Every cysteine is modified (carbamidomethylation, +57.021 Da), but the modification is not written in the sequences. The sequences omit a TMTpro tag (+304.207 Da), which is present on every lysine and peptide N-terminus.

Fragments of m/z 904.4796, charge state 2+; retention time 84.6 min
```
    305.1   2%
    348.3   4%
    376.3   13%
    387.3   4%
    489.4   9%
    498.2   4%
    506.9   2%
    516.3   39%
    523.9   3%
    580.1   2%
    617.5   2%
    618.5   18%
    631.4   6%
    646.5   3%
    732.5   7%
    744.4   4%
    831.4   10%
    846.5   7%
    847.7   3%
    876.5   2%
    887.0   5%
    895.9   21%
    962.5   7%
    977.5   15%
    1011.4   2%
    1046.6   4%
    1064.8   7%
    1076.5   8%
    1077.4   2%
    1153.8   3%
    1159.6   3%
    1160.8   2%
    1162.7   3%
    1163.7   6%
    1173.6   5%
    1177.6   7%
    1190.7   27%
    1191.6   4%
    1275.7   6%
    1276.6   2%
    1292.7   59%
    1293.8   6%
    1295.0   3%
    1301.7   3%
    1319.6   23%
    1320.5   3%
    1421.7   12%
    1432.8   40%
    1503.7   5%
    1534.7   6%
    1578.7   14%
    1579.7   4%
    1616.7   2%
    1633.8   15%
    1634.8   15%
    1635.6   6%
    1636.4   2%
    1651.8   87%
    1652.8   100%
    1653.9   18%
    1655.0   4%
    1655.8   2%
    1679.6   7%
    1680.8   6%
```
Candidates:
1) ALENNMSLDEIVR: firm, 99%
Modified residues: only the fixed ones | Calculated monoisotopic mass: 1806.9470 Da | Intensity explained: 54% | Backbone bonds with an ion: 12 of 12 | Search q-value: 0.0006 | Protein match: Carbamoyl-phosphate synthase [ammonia], mitochondrial (Cps1, Q8C196) | Location: 857-869 | Taxon: Mus musculus | Neutral mass: 1806.945 Da
Annotation:
387.3 → y3
516.3 → y4
631.4 → y5
744.4 → y6
831.4 → y7
962.5 → y8
1076.5 → y9
1190.7 → y10
1319.6 → y11
1432.8 → y12
376.3 → b1
489.4 → b2
618.5 → b3
732.5 → b4
846.5 → b5
977.5 → b6
1177.6 → b8
1292.7 → b9
1421.7 → b10
1534.7 → b11
1633.8 → b12
1173.6 → y10-NH3
1301.7 → y11-H2O
1046.6 → b7-H2O
1159.6 → b8-H2O
1275.7 → b9-NH3
348.3 → a1
1077.4 → y9 isotope
1191.6 → y10 isotope
1276.6 → b9-NH3 isotope
1293.8 → b9 isotope
1320.5 → y11 isotope
1634.8 → b12 isotope

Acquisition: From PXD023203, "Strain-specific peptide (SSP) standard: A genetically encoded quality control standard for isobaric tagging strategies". Species of origin: Mus musculus. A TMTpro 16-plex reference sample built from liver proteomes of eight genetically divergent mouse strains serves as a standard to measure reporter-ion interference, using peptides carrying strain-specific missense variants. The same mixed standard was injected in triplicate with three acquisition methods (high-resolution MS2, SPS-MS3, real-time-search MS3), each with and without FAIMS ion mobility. Sample conditions: material: liver; mixed channels: liver from 8 mouse strains (129S1/SvImJ, A/J, C57BL/6J, CAST/EiJ, NOD/ShiLtJ, NZO/HlLtJ, PWK/PhJ, WSB/EiJ). Protein cleavage by trypsin. The measurements used Orbitrap Eclipse as the mass spectrometer and CID for fragmentation. The fragment scans are low resolution (about ±0.5 m/z).